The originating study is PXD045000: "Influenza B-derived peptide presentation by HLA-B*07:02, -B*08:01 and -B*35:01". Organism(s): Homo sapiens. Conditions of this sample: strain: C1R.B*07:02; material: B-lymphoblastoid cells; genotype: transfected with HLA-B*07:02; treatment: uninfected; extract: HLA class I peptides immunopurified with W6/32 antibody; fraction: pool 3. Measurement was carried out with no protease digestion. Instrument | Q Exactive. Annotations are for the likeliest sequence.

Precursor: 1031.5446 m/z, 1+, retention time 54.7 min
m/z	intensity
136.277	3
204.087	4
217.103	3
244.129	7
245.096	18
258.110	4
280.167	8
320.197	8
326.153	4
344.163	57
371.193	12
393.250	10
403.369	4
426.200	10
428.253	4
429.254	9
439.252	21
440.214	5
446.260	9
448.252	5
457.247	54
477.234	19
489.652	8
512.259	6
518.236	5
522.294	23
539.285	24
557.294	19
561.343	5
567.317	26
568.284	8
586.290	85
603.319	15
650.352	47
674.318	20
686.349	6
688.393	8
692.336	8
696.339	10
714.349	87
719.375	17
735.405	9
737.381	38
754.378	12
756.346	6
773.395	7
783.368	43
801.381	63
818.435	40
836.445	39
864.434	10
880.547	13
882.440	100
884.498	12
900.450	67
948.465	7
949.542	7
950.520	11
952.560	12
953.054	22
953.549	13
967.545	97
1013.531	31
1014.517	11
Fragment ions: y4 = 446.26, y6 = 688.39, b2 = 245.10, b3 = 344.16, b4 = 457.25, b5 = 586.29, b6 = 714.35, b7 = 801.38, b8 = 900.45, y4-H2O = 428.25, y5-H2O = 557.29, b3-CH4SO = 280.17, b4-CH4SO = 393.25, b5-CH4SO = 522.29, b5-H2O = 568.28, b6-CH4SO = 650.35, b6-H2O = 696.34, b7-CH4SO = 737.38, b7-H2O = 783.37, b8-CH4SO = 836.45, b8-H2O = 882.44, a2 = 217.10, a4 = 429.25, a6 = 686.35, parent-CH4SO = 967.55, parent-H2O = 1013.53, parent-NH3 = 1014.52, internal-EQ = 258.11, internal-LEQ = 371.19, internal-PVLE = 439.25, internal-PVLEQ = 567.32
Leading candidate: M[+15.9949]PVLEQSVL
Reliability: 99%
Also possible: nothing close
PTMs: oxidation on M1
Elemental formula: C45H78N10O15S
Calculated monoisotopic mass: 1030.5369 Da
Mass error: +0.4 ppm
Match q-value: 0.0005
Precursor neutral mass: 1030.537 Da